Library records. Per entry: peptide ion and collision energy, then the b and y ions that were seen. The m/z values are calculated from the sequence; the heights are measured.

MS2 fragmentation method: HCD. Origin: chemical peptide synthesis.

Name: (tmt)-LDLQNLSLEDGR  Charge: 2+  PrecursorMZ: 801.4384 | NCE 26
175.119 4 y1
232.140 100 y2
343.254 15 b1
347.167 15 y3
458.281 42 b2
476.210 3 y4
571.365 7 b3
589.294 3 y5
676.326 7 y6
699.424 10 b4
789.410 3 y7
813.467 10 b5
903.453 8 y8
926.551 13 b6
1013.583 6 b7
1031.512 8 y9
1126.667 5 b8
1144.596 35 y10
1255.710 16 b9
1259.623 16 y11
1370.736 74 b10

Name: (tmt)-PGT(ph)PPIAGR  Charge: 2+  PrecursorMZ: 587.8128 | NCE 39
175.119 17 y1
232.140 3 y2
303.178 3 y3
384.244 8 b2
513.314 4 y5
565.258 2 b3
610.367 100 y6
662.311 1 b4

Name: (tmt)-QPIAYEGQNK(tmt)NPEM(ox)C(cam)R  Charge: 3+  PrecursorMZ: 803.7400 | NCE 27
175.119 7 y1
335.150 3 y2
358.229 100 b1
482.185 7 y3
568.366 4 b3
590.294 4 y7 2+
639.403 5 b4
647.316 3 y8 2+
708.280 7 y5
739.856 24 y10 2+
794.448 22 b10 2+
851.470 30 b11 2+
921.427 4 y13 2+
931.509 9 b6
964.518 10 b13 2+
1026.496 51 y15 2+
1118.051 5 b15 2+

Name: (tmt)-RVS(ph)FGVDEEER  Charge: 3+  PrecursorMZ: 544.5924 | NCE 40
175.119 100 y1
193.639 48 b1 2+
243.174 7 b2 2+
304.162 94 y2
326.673 4 b3 2+
386.271 10 b1
428.718 5 b5 2+
433.204 22 y3
485.340 9 b2
535.765 11 b7 2+
562.247 54 y4
677.274 69 y5
776.342 14 y6
833.364 30 y7
980.432 12 y8

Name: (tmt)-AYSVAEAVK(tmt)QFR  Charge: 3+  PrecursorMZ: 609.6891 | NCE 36
175.119 90 y1
301.207 43 b1
322.187 10 y2
404.256 5 y4 2+
450.246 14 y3
453.790 10 y5 2+
464.271 24 b2
489.308 100 y6 2+
551.303 48 b3
553.830 10 y7 2+
589.348 19 y8 2+
638.882 19 y9 2+
650.371 67 b4
682.398 38 y10 2+
689.411 62 b9 2+
721.408 52 b5
753.440 52 b10 2+
763.930 86 y11 2+
807.504 19 y4
826.974 62 b11 2+
850.451 67 b6
906.572 14 y5
921.488 38 b7
977.609 19 y6
1020.556 19 b8
1106.652 14 y7
1177.689 38 y8
1276.757 10 y9
1363.790 10 y10

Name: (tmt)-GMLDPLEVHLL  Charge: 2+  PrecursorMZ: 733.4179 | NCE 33
245.186 3 y2
287.192 2 b1
382.245 35 y3
418.232 4 b2
481.313 8 y4
531.316 5 b3
610.356 2 y5
611.329 90 b9 2+
646.343 100 b4
667.871 33 b10 2+
743.396 7 b5
820.493 13 y7
856.480 15 b6
985.523 63 b7
1084.591 80 b8
1221.650 1 b9

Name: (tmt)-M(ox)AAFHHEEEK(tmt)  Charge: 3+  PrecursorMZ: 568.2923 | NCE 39
376.276 39 y1
377.206 5 b1
402.207 5 b5 2+
448.243 8 b2
450.735 72 y5 2+
505.318 36 y2
519.280 26 b3
535.258 3 b7 2+
634.361 80 y3
663.836 8 y9 2+
666.348 27 b4
763.404 100 y4
803.407 22 b5
900.462 22 y5
1037.521 3 y6

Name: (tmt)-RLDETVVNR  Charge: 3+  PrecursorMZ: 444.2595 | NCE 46
175.119 72 y1
193.639 43 b1 2+
250.181 3 b2 2+
289.162 20 y2
307.695 100 b3 2+
372.216 27 b4 2+
386.271 9 b1
388.230 39 y3
422.740 17 b5 2+
472.274 3 b6 2+
487.299 19 y4
499.355 5 b2
588.346 12 y5
614.382 10 b3
717.389 7 y6
743.425 6 b4
832.416 3 y7
844.473 5 b5
945.500 2 y8

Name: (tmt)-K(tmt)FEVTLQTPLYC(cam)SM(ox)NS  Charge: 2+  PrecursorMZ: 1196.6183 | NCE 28
220.093 5 y2
367.128 19 y3
454.160 21 y4
587.428 19 b1
614.191 33 y5
703.426 46 b8 2+
734.497 8 b2
777.254 35 y6
808.495 46 b10 2+
863.539 20 b3
890.026 35 b11 2+
962.608 29 b4
970.042 21 b12 2+
987.391 100 y8
1013.558 14 b13 2+
1063.655 26 b5
1087.076 11 b14 2+
1088.439 20 y9
1144.097 20 b15 2+
1176.739 39 b6
1216.497 7 y10
1304.798 64 b7
1405.846 94 b8
1615.982 17 b10
1779.046 11 b11

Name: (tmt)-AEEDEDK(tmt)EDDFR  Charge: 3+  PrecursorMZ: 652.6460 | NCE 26
175.119 2 y1
322.187 50 y2
437.214 5 y3
519.775 9 y6 2+
577.288 2 y7 2+
638.327 2 b7 2+
641.809 11 y8 2+
674.319 6 b4
699.323 1 y9 2+
702.848 3 b8 2+
760.362 11 b9 2+
817.875 100 b10 2+
891.410 3 b11 2+
918.389 5 b6

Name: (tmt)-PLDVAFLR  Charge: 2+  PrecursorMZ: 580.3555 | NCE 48
175.119 100 y1
288.203 11 y2
327.223 3 b1
435.271 6 y3
440.307 10 b2
506.309 7 y4
555.334 87 b3
605.377 47 y5
654.402 31 b4
720.404 4 y6
725.440 29 b5
833.488 3 y7
872.508 4 b6